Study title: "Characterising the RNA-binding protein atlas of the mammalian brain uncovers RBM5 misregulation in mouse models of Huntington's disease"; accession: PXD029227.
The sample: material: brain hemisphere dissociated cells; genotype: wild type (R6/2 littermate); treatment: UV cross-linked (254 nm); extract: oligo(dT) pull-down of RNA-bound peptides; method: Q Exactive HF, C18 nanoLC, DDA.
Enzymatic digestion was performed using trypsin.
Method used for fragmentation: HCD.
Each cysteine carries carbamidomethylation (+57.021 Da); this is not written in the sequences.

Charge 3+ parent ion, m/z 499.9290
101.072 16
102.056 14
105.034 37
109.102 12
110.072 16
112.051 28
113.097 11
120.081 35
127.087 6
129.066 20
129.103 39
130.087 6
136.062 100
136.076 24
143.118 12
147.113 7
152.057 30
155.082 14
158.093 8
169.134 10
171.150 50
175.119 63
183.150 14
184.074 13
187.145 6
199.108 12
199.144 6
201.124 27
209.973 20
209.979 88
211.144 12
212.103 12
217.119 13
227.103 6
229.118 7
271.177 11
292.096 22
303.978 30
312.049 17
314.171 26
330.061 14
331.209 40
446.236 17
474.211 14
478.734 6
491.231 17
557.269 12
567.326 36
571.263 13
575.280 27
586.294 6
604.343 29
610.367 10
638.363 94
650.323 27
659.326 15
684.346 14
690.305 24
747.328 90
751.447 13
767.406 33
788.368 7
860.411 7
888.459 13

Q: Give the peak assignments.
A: 102.06 immonium E, 127.09 b(2)-NH3²⁺, 158.09 y(1)-NH3, 175.12 y(1), 314.17 EAL internal, 331.21 y(3), 446.24 y(4), 557.27 y(5)-H2O, 567.33 b(5), 575.28 y(5), 610.37 a(6), 638.36 b(6), 690.31 y(6), 747.33 y(7), 751.45 b(7), 860.41 y(8)

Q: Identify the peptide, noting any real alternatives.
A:
#1 LRAPEALGDEDGVR	99%

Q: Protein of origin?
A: Josephin-2 (Josd2, Q9CR30), residues 143 to 156.

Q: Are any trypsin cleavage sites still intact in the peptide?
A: The missed-cleavage count is 1, with no cut after R2.